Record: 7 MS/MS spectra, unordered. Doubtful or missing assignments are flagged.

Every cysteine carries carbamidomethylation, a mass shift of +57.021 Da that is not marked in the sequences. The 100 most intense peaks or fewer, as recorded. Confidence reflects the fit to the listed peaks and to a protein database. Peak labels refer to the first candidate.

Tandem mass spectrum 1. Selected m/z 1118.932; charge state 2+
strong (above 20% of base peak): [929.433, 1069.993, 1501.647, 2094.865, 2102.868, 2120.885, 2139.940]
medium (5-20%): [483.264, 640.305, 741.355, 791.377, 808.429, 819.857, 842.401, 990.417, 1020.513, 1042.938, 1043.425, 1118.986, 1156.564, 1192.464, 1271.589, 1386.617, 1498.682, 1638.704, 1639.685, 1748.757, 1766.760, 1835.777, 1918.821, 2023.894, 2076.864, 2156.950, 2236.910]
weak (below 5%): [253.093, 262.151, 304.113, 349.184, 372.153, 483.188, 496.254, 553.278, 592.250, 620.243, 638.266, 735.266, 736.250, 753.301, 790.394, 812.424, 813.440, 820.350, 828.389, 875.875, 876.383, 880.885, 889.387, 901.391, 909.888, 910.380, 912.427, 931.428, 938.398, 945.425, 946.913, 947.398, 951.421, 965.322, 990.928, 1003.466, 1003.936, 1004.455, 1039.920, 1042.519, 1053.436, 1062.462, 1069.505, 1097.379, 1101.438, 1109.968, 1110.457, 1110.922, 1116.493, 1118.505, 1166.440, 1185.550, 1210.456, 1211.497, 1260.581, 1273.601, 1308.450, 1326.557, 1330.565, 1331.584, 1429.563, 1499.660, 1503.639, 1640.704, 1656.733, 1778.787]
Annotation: 262.151 -> y2, 349.184 -> y3, 496.254 -> y4, 553.278 -> y5, 640.305 -> y6, 741.355 -> y7, 842.401 -> y8, 929.433 -> y9, 1042.519 -> y10, 1156.564 -> y11, 1271.589 -> y12, 1386.617 -> y13, 1501.647 -> y14, 1638.704 -> y15, 819.857 -> y15++, 1766.760 -> y16, 304.113 -> b3, 1308.450 -> b11, 1748.757 -> y16-H2O, 1835.777 -> y17-H3PO4, 1097.379 -> b10-H3PO4, 1210.456 -> b11-H3PO4
Likeliest peptide: DSTS[+79.9663]QHDDDNISTTSGFSSR (95%)
Intensity explained: 24%; Protein match: Nuclear pore complex protein Nup153 (NUP153, P49790); Neutral mass: 2235.849 Da

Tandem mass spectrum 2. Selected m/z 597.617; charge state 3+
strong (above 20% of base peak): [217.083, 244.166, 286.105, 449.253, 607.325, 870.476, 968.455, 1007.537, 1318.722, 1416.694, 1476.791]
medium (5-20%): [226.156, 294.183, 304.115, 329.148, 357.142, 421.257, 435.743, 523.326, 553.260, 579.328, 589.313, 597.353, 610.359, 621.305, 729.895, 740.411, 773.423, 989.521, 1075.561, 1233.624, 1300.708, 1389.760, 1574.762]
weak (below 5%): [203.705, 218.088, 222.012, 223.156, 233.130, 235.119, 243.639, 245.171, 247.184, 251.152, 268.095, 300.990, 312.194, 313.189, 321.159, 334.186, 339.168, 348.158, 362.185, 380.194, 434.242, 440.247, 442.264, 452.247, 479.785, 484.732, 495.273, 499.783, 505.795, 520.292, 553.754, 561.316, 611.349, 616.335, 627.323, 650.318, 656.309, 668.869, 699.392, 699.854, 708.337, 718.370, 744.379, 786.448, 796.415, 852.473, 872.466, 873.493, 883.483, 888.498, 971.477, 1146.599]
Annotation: 244.166 -> y2, 621.305 -> y5, 708.337 -> y6, 968.455 -> y8, 484.732 -> y8++, 553.260 -> y9++, 1416.694 -> y12, 744.379 -> y13++, 1574.762 -> y14, 217.083 -> b2, 304.115 -> b3, 226.156 -> y2-H2O, 313.189 -> y3-H3PO4, 523.326 -> y5-H3PO4, 610.359 -> y6-H3PO4, 773.423 -> y7-H3PO4, 870.476 -> y8-H3PO4, 435.743 -> y8-H3PO4++, 1007.537 -> y9-H3PO4, 1318.722 -> y12-H3PO4, 699.854 -> y12-H2O++, 1389.760 -> y13-H3PO4, 1476.791 -> y14-H3PO4, 286.105 -> b3-H2O, 357.142 -> b4-H2O, 223.156 -> int LH-CO, 235.119 -> int HP, 251.152 -> int LH, 294.183 -> int PTL-H2O, 312.194 -> int PTL, 348.158 -> int PYS, 449.253 -> int PTLH, 218.088 -> b2 iso1, 245.171 -> y2 iso1
Likeliest peptide: SESAPTLHPYSPLS[+79.9663]PK (98%)
Intensity explained: 74%; Protein match: RelA-associated inhibitor (PPP1R13L, Q8WUF5); Neutral mass: 1789.829 Da

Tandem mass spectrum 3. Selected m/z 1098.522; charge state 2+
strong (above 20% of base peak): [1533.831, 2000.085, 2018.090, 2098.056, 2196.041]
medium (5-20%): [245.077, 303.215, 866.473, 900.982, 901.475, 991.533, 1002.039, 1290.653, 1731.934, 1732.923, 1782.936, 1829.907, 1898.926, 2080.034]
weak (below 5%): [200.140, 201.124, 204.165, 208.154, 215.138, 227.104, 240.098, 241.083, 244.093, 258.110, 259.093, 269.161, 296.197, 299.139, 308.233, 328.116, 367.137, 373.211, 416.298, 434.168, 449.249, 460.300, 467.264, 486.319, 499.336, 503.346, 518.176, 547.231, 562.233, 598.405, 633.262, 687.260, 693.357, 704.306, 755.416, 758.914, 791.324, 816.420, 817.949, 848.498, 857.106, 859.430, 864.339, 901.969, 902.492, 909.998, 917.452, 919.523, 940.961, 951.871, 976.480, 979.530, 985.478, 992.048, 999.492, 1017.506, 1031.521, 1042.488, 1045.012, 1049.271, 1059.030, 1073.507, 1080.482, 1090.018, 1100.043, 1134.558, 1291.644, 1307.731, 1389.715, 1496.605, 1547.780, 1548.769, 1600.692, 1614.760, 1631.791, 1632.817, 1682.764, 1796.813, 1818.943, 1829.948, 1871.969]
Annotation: 303.215 -> y2, 416.298 -> y3, 859.430 -> y6, 1017.506 -> y8, 1631.791 -> y14, 816.420 -> y14++, 1829.907 -> y16, 200.140 -> b2, 367.137 -> b3, 791.324 -> b7, 499.336 -> y4-H3PO4, 598.405 -> y5-H3PO4, 848.498 -> y7-H3PO4, 919.523 -> y8-H3PO4, 999.492 -> y8-H2O, 1307.731 -> y12-H3PO4, 1533.831 -> y14-H3PO4, 1614.760 -> y14-NH3, 817.949 -> y15-H3PO4++, 1731.934 -> y16-H3PO4, 866.473 -> y16-H3PO4++, 1898.926 -> y17-H3PO4, 269.161 -> b3-H3PO4, 467.264 -> b5-H3PO4, 547.231 -> b5-H2O, 693.357 -> b7-H3PO4, 1682.764 -> b16-H3PO4, 976.480 -> b18-H3PO4++, 1090.018 -> precursor-NH3++, 2196.041 -> precursor, 373.211 -> int STIA, 1732.923 -> y16-H3PO4 iso1
Likeliest peptide: AKS[+79.9663]PTPESSTIASYVT[+79.9663]LRK (99%)
Intensity explained: 29%; Protein match: Pleckstrin homology domain-containing family A member 5 (PLEKHA5, Q9HAU0); Neutral mass: 2195.029 Da

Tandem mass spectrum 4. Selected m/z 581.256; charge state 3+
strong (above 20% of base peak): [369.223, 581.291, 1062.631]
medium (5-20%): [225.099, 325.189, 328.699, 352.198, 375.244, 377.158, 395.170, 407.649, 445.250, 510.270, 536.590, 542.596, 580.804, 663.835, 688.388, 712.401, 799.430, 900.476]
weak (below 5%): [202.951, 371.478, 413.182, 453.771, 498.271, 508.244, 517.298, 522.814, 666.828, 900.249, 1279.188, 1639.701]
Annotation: 369.223 -> y3, 498.271 -> y4, 712.401 -> y6, 799.430 -> y7, 900.476 -> y8, 225.099 -> b2, 352.198 -> y3-NH3, 510.270 -> y9-H2O++, 666.828 -> y12-H3PO4++, 395.170 -> b4-H3PO4
Likeliest peptide: HSST[+79.9663]PDHTSTLEPPR (85%) or HSS[+79.9663]TPDHTSTLEPPR (10%)
Too few site-determining ions to place the modification firmly.
Intensity explained: 28%; Protein match: WD repeat and coiled-coil-containing protein (WDCP, Q9H6R7); Neutral mass: 1740.746 Da

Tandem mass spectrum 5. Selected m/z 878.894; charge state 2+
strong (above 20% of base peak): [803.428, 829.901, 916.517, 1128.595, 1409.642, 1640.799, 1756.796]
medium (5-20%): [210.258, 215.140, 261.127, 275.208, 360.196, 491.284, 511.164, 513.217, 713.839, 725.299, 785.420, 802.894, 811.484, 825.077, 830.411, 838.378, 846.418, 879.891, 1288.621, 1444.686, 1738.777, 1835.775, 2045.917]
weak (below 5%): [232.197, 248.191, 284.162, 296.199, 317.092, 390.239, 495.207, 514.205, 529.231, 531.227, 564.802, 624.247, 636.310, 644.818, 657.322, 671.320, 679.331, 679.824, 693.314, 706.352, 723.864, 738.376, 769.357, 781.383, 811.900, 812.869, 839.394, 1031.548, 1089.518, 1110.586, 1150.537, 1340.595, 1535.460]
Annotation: 275.208 -> y2, 390.239 -> y3, 491.284 -> y4, 803.428 -> y7, 916.517 -> y8, 1031.548 -> y9, 1128.595 -> y10, 564.802 -> y10++, 1288.621 -> y11, 644.818 -> y11++, 215.140 -> b2, 785.420 -> y7-H2O, 1110.586 -> y10-H2O, 636.310 -> y11-NH3++, 679.331 -> y12-H3PO4++, 1444.686 -> y13-H3PO4, 284.162 -> b3-H2O, 531.227 -> b5-H3PO4, 829.901 -> precursor-H3PO4++, 1756.796 -> precursor, 529.231 -> int PSQTD, 657.322 -> int PSQTDK
Likeliest peptide: LTSS[+79.9663]CPDLPSQTDKK (85%) or LTS[+79.9663]SCPDLPSQTDKK (15%)
Too few site-determining ions to place the modification firmly.
Intensity explained: 44%; Protein match: Syntaxin-17 (STX17, P56962); Neutral mass: 1755.773 Da

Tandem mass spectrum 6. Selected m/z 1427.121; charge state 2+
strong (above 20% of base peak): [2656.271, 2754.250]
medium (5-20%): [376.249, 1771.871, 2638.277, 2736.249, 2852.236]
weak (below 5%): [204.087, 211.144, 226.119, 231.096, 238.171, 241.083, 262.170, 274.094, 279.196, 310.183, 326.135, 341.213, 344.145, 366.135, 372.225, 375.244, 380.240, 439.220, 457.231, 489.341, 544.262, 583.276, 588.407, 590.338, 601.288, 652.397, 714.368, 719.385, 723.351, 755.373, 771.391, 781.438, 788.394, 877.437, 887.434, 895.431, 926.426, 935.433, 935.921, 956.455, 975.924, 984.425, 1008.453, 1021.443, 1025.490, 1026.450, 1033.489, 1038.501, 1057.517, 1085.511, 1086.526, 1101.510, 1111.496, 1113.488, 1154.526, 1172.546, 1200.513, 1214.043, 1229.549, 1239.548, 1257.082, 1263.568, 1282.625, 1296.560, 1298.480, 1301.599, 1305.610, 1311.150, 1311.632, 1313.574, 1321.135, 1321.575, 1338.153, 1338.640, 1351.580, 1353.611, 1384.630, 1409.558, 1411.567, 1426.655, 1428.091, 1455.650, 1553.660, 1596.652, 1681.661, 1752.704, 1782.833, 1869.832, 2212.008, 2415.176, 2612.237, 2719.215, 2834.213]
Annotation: 590.338 -> y5, 719.385 -> y6, 1298.480 -> y11, 1411.567 -> y12, 984.425 -> y20++, 344.145 -> b3, 457.231 -> b4, 544.262 -> b5, 601.288 -> b6, 714.368 -> b7, 771.391 -> b8, 1101.510 -> b12, 1172.546 -> b13, 788.394 -> y7-H2O, 1026.450 -> y9-H2O, 1200.513 -> y11-H3PO4, 1313.574 -> y12-H3PO4, 1384.630 -> y13-H3PO4, 1455.650 -> y14-H3PO4, 1869.832 -> y20-H3PO4, 935.433 -> y20-H3PO4++, 1021.443 -> y22-H3PO4++, 2212.008 -> y24-H3PO4, 1257.082 -> y27-H3PO4++, 326.135 -> b3-H2O, 439.220 -> b4-H2O, 583.276 -> b6-H2O, 1154.526 -> b13-H2O
Likeliest peptide: [+42.0106]-AETLSGLGDSGAAGAAALSS[+79.9663]AS[+79.9663]SETGTRR (15%) or [+42.0106]-AETLSGLGDSGAAGAAALSS[+79.9663]ASS[+79.9663]ETGTRR (15%) or [+42.0106]-AETLSGLGDSGAAGAAALSSAS[+79.9663]S[+79.9663]ETGTRR (15%) or [+42.0106]-AETLSGLGDSGAAGAAALS[+79.9663]SAS[+79.9663]SETGTRR (15%)
Too few site-determining ions to place the modification firmly.
Neutral mass: 2852.227 Da

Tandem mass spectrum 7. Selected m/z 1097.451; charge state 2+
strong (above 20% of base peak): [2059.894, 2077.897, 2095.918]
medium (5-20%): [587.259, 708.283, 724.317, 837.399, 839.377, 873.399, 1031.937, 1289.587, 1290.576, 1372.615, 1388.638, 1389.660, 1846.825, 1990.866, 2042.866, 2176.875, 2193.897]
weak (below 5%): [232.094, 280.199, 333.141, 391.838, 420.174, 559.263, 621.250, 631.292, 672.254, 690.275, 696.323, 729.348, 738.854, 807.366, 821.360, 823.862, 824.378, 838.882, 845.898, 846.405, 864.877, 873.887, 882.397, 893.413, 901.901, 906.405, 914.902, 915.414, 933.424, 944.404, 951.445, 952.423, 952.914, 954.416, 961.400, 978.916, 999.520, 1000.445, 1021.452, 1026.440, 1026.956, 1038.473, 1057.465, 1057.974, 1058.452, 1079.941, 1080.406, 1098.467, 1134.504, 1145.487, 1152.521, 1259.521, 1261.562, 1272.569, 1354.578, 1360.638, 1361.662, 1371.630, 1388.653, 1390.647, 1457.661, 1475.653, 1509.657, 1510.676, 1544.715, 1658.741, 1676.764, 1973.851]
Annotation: 587.259 -> b5, 724.317 -> b6, 837.399 -> b7, 951.445 -> b8, 1038.473 -> b9, 1152.521 -> b10, 1289.587 -> b11, 1388.653 -> b12, 1676.764 -> b15, 838.882 -> b15++, 882.397 -> b16++, 232.094 -> y3-H2O, 333.141 -> y4-H3PO4, 420.174 -> y5-H3PO4, 621.250 -> y7-H3PO4, 708.283 -> y8-H3PO4, 944.404 -> y10-H3PO4, 1058.452 -> y11-H3PO4, 1145.487 -> y12-H3PO4, 1259.521 -> y13-H3PO4, 1372.615 -> y14-H3PO4, 1509.657 -> y15-H3PO4, 823.862 -> y16-H3PO4++, 954.416 -> y18-H3PO4++, 933.424 -> b8-H2O, 1021.452 -> b9-NH3, 1134.504 -> b10-H2O, 1272.569 -> b11-NH3, 1371.630 -> b12-NH3, 1457.661 -> b13-H2O, 729.348 -> b13-H2O++, 1544.715 -> b14-H2O, 1658.741 -> b15-H2O, 873.399 -> b16-H2O++, 873.887 -> b16-NH3++, 1846.825 -> b17-H3PO4, 952.423 -> b18-H3PO4++, 1990.866 -> b19-H3PO4, 559.263 -> a5, 696.323 -> a6, 2193.897 -> precursor, 839.377 -> b15++ iso1, 1389.660 -> b12 iso1
Likeliest peptide: TSFNHHINSNHVSSNST[+79.9663]GSS (65%) or TSFNHHINSNHVSSNS[+79.9663]TGSS (15%) or TSFNHHINSNHVSSNSTGS[+79.9663]S (15%)
Too few site-determining ions to place the modification firmly.
Protein match: G protein-coupled receptor kinase 5 (GRK5, P34947); Neutral mass: 2192.887 Da

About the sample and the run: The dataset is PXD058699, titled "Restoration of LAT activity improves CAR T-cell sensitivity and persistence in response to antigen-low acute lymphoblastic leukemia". Sample origin: Homo sapiens. Proteins were proteolysed with trypsin. MS used: Q Exactive HF-X. These are deconvoluted peaks, so an ion of higher charge, the precursor included, can appear at its 1+ m/z.